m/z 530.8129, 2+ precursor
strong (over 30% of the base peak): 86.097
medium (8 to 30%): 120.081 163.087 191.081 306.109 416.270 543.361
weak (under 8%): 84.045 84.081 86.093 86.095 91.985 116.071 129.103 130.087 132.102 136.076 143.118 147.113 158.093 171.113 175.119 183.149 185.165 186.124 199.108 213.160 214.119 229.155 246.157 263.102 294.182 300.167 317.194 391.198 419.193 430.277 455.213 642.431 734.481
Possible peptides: {"[+43.0058]-FDLVLIAAR": 0.90}
PTMs: carbamylation on the N-terminus; Theoretical neutral mass: 1059.6077 Da; Intensity explained: 74%; Bonds covered: 8 of 8; Protein match: DNA-directed RNA polymerase subunit omega (rpoZ, A0A191W0X5); Taxon: Vibrio anguillarum; Order not shown by the fragments: none
Peak assignments:
ion	m/z
y1 +R	175.119
y2 +A	246.157
y3 +A	317.194
y4 +I	430.277
y5 +L	543.361
y6 +V	642.431
b1 +[+43.0058]-F	191.081
b2 +D	306.109
b3 +L	419.193
y1-17	158.093
y3-17	300.167
a1	163.087
a3	391.198
internal LV-28	185.165
internal LV	213.160
imm. L/I	86.097
imm. F	120.081

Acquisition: Taxonomy: Vibrio anguillarum. Peptides were produced with trypsin as the protease. These are HCD spectra acquired on Q Exactive.